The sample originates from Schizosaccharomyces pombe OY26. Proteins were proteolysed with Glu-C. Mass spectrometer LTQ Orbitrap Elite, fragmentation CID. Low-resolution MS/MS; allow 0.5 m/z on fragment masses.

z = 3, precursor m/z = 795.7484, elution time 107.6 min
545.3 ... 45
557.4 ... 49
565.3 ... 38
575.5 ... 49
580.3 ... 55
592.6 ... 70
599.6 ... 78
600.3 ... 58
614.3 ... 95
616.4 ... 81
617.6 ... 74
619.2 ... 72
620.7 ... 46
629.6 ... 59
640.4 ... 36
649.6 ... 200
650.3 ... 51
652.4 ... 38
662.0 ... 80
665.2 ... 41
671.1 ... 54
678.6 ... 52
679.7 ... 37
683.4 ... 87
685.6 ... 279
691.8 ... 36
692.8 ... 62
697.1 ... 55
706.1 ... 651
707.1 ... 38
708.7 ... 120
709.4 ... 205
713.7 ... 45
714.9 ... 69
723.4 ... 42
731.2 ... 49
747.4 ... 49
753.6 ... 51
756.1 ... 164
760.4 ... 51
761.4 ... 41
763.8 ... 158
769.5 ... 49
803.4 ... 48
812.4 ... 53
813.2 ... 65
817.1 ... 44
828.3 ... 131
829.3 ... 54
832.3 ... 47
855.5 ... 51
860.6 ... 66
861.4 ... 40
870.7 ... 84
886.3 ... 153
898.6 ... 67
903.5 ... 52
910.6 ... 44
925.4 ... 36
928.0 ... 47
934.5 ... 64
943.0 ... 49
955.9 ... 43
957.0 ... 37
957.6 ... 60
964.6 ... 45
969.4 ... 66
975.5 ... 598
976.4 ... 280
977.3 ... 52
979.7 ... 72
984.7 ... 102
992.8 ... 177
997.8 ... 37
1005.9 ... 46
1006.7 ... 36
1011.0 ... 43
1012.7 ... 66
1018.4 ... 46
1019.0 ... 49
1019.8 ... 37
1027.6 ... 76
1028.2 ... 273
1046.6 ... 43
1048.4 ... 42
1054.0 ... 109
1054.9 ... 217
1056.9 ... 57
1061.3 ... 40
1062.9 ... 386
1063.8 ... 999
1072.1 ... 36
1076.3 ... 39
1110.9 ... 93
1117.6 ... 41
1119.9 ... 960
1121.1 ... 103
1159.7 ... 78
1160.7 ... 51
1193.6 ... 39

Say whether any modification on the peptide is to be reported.
None.

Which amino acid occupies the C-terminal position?
The residue is glutamate (E).

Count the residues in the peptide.
A total of 23 residues.

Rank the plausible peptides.
AFINGIPNSKAIALDVNDEAALE 99%

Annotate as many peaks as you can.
{"b_12++": 614.3, "b_6": 616.4, "b_13++": 649.6, "b_14++": 706.1, "b_15++": 763.8, "y_9": 975.5, "y_9 isotope": 976.4, "b_21-H2O++": 1054.0, "b_21++": 1062.9, "b_22++": 1119.9}

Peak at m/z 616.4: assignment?
The annotation at m/z 616.4 is b_6, which stands for the first 6 residues (AFINGI), charge 1+.